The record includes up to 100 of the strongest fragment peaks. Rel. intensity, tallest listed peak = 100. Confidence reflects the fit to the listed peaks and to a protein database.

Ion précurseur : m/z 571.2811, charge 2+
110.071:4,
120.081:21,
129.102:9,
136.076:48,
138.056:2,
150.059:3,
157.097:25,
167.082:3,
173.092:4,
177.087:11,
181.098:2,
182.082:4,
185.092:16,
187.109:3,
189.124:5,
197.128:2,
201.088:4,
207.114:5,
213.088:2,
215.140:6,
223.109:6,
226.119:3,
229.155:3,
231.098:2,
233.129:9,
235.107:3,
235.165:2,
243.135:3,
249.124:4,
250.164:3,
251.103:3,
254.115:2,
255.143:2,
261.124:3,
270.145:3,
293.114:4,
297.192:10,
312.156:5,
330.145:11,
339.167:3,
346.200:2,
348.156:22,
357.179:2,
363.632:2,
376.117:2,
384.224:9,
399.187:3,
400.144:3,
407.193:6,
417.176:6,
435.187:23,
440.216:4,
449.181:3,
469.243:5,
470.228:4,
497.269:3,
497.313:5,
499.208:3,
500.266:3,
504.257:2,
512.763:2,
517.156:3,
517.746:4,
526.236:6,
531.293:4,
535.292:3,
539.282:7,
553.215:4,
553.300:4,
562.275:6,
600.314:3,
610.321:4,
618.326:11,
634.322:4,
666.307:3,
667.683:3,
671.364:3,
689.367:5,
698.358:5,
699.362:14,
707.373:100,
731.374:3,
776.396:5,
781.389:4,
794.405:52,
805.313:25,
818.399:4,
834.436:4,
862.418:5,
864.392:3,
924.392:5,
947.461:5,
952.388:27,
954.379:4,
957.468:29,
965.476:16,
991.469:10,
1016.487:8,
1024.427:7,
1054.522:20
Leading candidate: SPYSPAKSFSA, 99%
PTMs: none; Formula: C52H76N12O17; Intensity explained: 64%; Bonds covered: 9 of 10; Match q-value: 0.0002
Peak annotations: 177.087 [y2], 539.282 [y5], 270.145 [y5^2], 610.321 [y6], 707.373 [y7], 794.405 [y8], 957.468 [y9], 1054.522 [y10], 185.092 [b2], 348.156 [b3], 435.187 [b4], 731.374 [b7], 818.399 [b8], 965.476 [b9], 689.367 [y7-18], 776.396 [y8-18], 470.228 [y9-18^2], 167.082 [b2-18], 330.145 [b3-18], 417.176 [b4-18], 947.461 [b9-18], 517.746 [b10-18^2], 157.097 [a2], 407.193 [a4], 562.275 [precursor-18^2], 207.114 [int(SF-28)], 223.109 [int(YS-28)], 233.129 [int(PY-28)], 235.107 [int(SF)], 251.103 [int(YS)], 261.124 [int(PY)], 297.192 [int(PAK)], 384.224 [int(SPAK)], 531.293 [int(PAKSF)], 618.326 [int(PAKSFS)], 120.081 [imm. F], 136.076 [imm. Y]

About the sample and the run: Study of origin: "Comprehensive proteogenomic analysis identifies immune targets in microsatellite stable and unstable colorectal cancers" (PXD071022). Organism(s): Homo sapiens. The sample: material: primary tumor tissue (large intestine); clinical group: mucinous adenocarcinoma; extract: HLA class I peptides (W6/32 immunoprecipitation). Protease: none. Measurements were performed with Orbitrap Ascend as the instrument.